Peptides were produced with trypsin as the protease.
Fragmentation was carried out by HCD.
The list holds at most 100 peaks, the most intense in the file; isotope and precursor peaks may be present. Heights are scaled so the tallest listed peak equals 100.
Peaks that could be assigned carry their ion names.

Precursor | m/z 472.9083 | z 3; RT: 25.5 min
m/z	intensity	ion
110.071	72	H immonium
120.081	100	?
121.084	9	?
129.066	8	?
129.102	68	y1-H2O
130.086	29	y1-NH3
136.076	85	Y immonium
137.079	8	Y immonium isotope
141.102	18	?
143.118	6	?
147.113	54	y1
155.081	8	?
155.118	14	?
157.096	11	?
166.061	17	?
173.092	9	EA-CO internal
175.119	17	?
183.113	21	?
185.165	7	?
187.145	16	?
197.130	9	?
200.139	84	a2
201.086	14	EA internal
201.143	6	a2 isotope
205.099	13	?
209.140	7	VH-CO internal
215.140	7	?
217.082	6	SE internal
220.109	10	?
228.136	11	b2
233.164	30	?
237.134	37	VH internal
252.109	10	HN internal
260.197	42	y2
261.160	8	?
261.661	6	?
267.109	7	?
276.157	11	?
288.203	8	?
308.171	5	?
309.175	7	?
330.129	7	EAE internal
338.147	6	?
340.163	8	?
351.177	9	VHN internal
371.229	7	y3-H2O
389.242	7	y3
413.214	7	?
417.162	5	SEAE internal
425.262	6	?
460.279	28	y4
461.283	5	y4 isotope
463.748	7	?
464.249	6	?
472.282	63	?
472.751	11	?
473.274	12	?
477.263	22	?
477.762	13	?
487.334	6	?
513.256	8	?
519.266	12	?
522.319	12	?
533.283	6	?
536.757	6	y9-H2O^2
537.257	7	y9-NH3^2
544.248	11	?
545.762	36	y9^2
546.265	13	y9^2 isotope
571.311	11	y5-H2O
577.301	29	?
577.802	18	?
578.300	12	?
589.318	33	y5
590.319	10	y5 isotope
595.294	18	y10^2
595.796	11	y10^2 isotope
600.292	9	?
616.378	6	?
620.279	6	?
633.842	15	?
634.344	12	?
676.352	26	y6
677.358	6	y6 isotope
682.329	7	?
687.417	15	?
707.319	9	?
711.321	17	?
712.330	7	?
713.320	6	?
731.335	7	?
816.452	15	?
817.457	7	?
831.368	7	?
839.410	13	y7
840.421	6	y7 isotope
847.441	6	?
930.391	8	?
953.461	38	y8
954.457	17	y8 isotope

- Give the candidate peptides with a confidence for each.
  NIVHNYSEAEIK (confidence 0.99)

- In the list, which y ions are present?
  y1, y2, y3, y4, y5, y6, y7, y8, y9 and y10.

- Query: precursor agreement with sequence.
  -1.0 ppm, based on a calculated m/z of 472.9088.